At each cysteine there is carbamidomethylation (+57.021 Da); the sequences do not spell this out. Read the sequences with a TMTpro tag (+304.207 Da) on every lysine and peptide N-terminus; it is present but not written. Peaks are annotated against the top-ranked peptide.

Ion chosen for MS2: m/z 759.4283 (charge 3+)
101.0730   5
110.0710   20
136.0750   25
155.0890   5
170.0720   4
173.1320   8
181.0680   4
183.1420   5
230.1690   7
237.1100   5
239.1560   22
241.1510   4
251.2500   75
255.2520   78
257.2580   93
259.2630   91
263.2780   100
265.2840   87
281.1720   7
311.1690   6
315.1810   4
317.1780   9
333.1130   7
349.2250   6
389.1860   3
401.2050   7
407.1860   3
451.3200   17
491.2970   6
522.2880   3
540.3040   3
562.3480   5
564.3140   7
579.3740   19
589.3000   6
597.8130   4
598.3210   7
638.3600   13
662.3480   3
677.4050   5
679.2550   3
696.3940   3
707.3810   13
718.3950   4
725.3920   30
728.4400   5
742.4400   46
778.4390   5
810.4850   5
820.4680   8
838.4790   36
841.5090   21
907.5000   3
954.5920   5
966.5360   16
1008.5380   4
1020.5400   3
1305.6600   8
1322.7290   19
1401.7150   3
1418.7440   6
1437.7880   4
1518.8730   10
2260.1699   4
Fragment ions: immonium Y = 136.0750 | y1 = 451.3200 | b1 = 491.2970 | y2-NH3 = 562.3480 | y2 = 579.3740 | b2 = 638.3600 | b3-H2O = 707.3810 | b3 = 725.3920 | y3 = 742.4400 | a4 = 810.4850 | b4-H2O = 820.4680 | b4 = 838.4790 | y4 = 841.5090 | y5 = 954.5920 | b5 = 966.5360 | b8-NH3 = 1305.6600 | b9-NH3 = 1418.7440
Peptide call: WFSIQNNQLVYQK
Confidence: near certain, 99%
Monoisotopic mass: 2275.2610 Da; Precursor error: +0.9 ppm; Matched intensity: 27%; Residues the ladder does not order: N6-Q8

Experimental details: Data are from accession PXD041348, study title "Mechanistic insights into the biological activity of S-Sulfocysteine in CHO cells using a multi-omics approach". The sample was prepared from Cricetulus griseus. Cleaved with trypsin. The experiment used timsTOF Pro as its mass spectrometer.